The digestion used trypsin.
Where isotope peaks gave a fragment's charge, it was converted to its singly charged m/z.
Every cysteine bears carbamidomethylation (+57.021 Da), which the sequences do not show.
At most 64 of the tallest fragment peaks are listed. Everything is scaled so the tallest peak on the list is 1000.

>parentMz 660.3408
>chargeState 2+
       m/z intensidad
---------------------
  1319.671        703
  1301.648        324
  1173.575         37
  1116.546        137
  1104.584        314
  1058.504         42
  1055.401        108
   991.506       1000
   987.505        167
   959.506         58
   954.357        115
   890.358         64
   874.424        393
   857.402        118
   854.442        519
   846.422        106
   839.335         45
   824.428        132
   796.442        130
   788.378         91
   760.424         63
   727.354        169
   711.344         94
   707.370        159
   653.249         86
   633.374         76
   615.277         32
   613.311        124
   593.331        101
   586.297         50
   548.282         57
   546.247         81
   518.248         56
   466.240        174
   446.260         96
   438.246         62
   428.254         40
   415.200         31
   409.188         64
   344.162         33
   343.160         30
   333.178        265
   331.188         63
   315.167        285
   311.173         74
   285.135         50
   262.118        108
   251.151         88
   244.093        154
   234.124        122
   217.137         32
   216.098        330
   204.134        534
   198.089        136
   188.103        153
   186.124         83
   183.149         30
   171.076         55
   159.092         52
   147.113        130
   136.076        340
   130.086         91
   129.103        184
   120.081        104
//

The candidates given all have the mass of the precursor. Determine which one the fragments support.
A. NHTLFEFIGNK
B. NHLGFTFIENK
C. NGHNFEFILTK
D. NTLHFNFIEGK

The peptide is NTLHFNFIEGK (D). In terms of matched b and y ions, the counts are 6 for A, 2 for B, 2 for C and 17 for D.

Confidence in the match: 0.99
Identified fragments:
imm. F	120.081
y(1)-18	129.103
y(1)-17	130.086
y(1)	147.113
y(2)-18	186.124
a(2)	188.103
b(2)-18	198.089
y(2)	204.134
b(2)	216.098
int FN-28	234.124
int LH	251.151
int FN	262.118
int HF	285.135
b(3)-18	311.173
y(3)-18	315.167
y(3)	333.178
int FNF	409.188
y(4)-18	428.254
a(4)	438.246
y(4)	446.260
b(4)	466.240
int HFNF	546.247
y(5)	593.331
b(5)	613.311
y(6)	707.370
b(6)	727.354
a(7)	846.422
y(7)	854.442
b(7)-17	857.402
b(7)	874.424
a(8)	959.506
b(8)	987.505
y(8)	991.506
y(9)	1104.584
b(9)	1116.546
b(10)	1173.575
p	1319.671